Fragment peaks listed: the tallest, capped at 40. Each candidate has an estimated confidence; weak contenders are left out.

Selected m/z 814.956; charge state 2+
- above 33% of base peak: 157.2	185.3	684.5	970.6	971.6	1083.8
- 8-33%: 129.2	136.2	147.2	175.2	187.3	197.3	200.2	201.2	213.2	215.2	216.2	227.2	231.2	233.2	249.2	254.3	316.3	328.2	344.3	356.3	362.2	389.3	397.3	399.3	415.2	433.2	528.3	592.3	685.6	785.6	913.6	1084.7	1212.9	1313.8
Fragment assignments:
157.2: a(2)
175.2: y(1)
185.3: b(2)
316.3: b(3)
389.3: y(3)
399.3: b(4)-H2O
528.3: b(5)-H2O
684.5: y(6)
685.6: y(6) iso1
785.6: y(7)
913.6: y(8)
970.6: y(9)
971.6: y(9) iso1
1083.8: y(10)
1084.7: y(10) iso1
1212.9: y(11)
1313.8: y(12)
Putative peptide: AIMTEIGQTPVVLTR
Confidence in the match: very strong, 99%
Molecular formula: C71H125N19O22S; Theoretical neutral mass: 1627.8967 Da; Cleavages seen: 10 of 14; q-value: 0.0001; Protein: Lambda crystallin-like protein (406119, A0A7M6UCJ0); Organism: Apis mellifera; Observed mass: 1627.897 Da; Stretches of unproven order: A1-I2, P10-V12, L13-T14

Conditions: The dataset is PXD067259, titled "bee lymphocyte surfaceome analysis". organism=Apis mellifera. Recorded for this sample: material: hemocytes; extract: cell-surface tryptic shaving peptides. enzyme=trypsin. Fragmentation was carried out by HCD, with Orbitrap Exploris 240 as the instrument. Fragments were measured at unit resolution, so match them within 0.5 m/z.